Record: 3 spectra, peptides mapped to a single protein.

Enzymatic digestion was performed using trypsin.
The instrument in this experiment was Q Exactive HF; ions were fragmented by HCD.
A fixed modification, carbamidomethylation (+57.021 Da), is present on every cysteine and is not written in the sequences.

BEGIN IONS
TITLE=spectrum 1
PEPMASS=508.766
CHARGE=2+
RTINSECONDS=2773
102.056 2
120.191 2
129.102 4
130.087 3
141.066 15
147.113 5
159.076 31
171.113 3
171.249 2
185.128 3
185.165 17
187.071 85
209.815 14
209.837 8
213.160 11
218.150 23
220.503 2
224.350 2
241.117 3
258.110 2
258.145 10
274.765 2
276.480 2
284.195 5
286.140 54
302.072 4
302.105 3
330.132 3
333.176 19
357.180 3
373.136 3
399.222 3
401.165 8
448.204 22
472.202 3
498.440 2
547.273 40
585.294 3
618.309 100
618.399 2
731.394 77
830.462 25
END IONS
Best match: GEVLAVDDAK, 99%
What each peak is:
y1 147.113
y2 218.150
y3 333.176
y4 448.204
y5 547.273
y6 618.309
y7 731.394
y8 830.462
b2 187.071
b3 286.140
b4 399.222
y1-H2O 129.102
y1-NH3 130.087
a2 159.076
a3 258.145
int(AV) 171.113
int(LA) 185.128
int(VL-CO) 185.165
int(VL) 213.160
int(VLA) 284.195
int(VDD) 330.132
int(AVDD) 401.165
immonium E 102.056

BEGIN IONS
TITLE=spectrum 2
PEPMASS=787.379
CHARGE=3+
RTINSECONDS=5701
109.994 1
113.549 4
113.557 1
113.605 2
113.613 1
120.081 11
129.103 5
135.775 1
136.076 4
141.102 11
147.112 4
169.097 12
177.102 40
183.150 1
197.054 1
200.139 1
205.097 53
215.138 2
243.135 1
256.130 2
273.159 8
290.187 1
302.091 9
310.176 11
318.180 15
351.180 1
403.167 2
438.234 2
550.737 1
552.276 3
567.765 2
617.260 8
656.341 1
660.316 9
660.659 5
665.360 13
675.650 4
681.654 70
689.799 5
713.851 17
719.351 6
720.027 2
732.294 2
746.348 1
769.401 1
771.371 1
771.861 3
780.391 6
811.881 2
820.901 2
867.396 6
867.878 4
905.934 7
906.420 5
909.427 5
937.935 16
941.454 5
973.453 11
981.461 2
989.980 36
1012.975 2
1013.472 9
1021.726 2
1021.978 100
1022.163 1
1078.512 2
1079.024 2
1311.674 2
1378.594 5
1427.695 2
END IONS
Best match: GFIPASM[+15.9949]VDDRFVEDLNQYK, 99%
What each peak is:
y1 147.112
y2 310.176
y3 438.234
y4 552.276
y5 665.360
y6 780.391
y7 909.427
y10 1311.674
y10++ 656.341
y11++ 713.851
y12++ 771.371
y13++ 820.901
y15++ 937.935
y16++ 973.453
y17++ 1021.978
y17+++ 681.654
y18++ 1078.512
y18+++ 719.351
b2 205.097
b3 318.180
y1-H2O 129.103
y13-H2O++ 811.881
y15-CH4SO++ 905.934
y16-CH4SO++ 941.454
y17-CH4SO++ 989.980
y17-H2O++ 1012.975
y17-NH3++ 1013.472
a2 177.102
a3 290.187
int(PA-CO) 141.102
int(PA) 169.097
int(PAS) 256.130
int(PASM[+15.9949]) 403.167
int(PASM[+15.9949]VD) 617.260
immonium F 120.081
immonium Y 136.076

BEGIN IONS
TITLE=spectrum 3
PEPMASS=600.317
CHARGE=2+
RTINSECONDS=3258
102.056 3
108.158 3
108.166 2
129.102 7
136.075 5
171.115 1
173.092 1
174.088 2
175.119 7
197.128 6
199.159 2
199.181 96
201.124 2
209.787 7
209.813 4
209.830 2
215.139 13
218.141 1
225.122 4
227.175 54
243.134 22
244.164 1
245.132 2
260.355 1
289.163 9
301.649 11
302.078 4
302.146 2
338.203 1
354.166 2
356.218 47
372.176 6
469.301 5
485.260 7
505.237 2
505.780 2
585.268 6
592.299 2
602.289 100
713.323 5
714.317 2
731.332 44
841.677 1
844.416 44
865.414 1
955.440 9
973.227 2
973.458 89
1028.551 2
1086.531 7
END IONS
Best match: IIEIEPSENR, 99%
What each peak is:
y1 175.119
y2 289.163
y4 505.237
y5 602.289
y5++ 301.649
y6 731.332
y7 844.416
y8 973.458
b2 227.175
b3 356.218
b4 469.301
y5-NH3 585.268
y6-H2O 713.323
y8-H2O 955.440
a2 199.181
int(IE-CO) 215.139
int(IE-H2O) 225.122
int(IE) 243.134
int(EIE-H2O) 354.166
int(EIE) 372.176
int(IEIE) 485.260
immonium E 102.056

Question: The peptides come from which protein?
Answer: 30S ribosomal protein S1 (BSQ49_06375, A0A3S6QPJ1, Liquorilactobacillus hordei).

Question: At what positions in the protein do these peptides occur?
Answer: GEVLAVDDAK (28-37), GFIPASMVDDRFVEDLNQYK (138-157), IIEIEPSENR (165-174).

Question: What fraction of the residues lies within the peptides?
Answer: Coverage by residue: 40 of 401 (10%).